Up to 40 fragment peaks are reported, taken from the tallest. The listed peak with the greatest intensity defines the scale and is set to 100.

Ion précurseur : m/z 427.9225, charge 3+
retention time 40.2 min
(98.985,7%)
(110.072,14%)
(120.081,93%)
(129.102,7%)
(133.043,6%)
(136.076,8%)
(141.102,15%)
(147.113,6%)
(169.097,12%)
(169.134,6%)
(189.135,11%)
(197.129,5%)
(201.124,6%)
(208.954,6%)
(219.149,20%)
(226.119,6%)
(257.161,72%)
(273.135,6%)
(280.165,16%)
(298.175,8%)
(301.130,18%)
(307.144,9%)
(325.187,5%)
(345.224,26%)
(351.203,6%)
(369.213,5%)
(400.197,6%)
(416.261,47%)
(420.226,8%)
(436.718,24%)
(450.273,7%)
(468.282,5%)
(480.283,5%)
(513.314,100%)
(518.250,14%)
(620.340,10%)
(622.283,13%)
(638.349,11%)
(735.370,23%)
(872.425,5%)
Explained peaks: y1 at 189.135; y3 at 345.224; y4 at 416.261; y5 at 513.314; y5^2+ at 257.161; b2 at 169.097; b4 at 369.213; b5 at 468.282; b4-H2O at 351.203; b5-H2O at 450.273; b7-H2O at 638.349; a2 at 141.102; PV-CO internal at 169.134; PV internal at 197.129; VT internal at 201.124; PAG internal at 226.119; PVT-H2O internal at 280.165; PVT internal at 298.175; PAGV internal at 325.187
Assignment: APVTVTSLPAGVR(me)
Reliability: 99%
Mods: methylation on R13 | Elemental formula: C57H100N16O17 | Mass error: +0.3 ppm | Source protein: Host cell factor 1 (HCFC1, P51610) | Location: 512-524 | Organism: Homo sapiens | Neutral mass: 1280.746 Da
Probable second peptide in the scan: FVYHLSDLC(cam)K [z=3] - y1 at 147.113; y2 at 307.144; y3 at 420.226; y5 at 622.283; y6 at 735.370; y7 at 872.425

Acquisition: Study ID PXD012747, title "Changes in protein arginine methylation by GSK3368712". The sample was taken from Homo sapiens. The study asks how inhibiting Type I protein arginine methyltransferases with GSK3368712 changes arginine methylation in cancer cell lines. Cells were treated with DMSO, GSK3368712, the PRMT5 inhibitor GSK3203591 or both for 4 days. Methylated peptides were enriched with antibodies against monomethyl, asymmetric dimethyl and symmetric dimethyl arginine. Cleavage enzyme: trypsin. Precursor fragmentation: HCD.